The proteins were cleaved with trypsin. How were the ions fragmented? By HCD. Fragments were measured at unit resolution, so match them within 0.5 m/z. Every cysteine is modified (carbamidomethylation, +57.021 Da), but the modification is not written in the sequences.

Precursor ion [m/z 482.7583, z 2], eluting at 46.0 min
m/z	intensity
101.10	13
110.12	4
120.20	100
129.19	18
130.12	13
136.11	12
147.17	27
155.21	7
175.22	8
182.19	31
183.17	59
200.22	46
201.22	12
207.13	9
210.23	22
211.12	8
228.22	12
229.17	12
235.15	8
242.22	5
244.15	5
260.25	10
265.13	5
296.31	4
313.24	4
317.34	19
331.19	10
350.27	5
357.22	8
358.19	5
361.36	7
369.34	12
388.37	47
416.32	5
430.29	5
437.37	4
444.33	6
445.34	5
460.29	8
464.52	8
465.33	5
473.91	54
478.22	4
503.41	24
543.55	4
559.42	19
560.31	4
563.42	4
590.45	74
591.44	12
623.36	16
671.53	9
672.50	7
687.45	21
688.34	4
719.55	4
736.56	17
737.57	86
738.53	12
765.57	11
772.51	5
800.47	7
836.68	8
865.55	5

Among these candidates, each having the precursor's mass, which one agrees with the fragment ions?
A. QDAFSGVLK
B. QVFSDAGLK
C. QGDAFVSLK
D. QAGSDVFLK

The answer is B, QVFSDAGLK. b and y ions matched to peaks: 7 for A, 10 for B, 3 for C and 5 for D.

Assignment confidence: 0.99
Assignments: 120.20 [F immonium], 737.57 [y7], 590.45 [y6], 473.91 [prec-H2O(2+)], 388.37 [y4], 200.22 [a2], 147.17 [y1], 503.41 [y5], 210.23 [b2-H2O], 687.45 [b7-H2O], 317.34 [y3], 559.42 [b5-H2O], 129.19 [y1-H2O], 101.10 [a1], 591.44 [y6+i], 369.34 [y7(2+)], 738.53 [y7+i], 228.22 [b2], 260.25 [y2], 357.22 [b3-H2O], 836.68 [y8], 800.47 [b8-H2O], 444.33 [b4-H2O], 242.22 [y2-H2O], 719.55 [y7-H2O]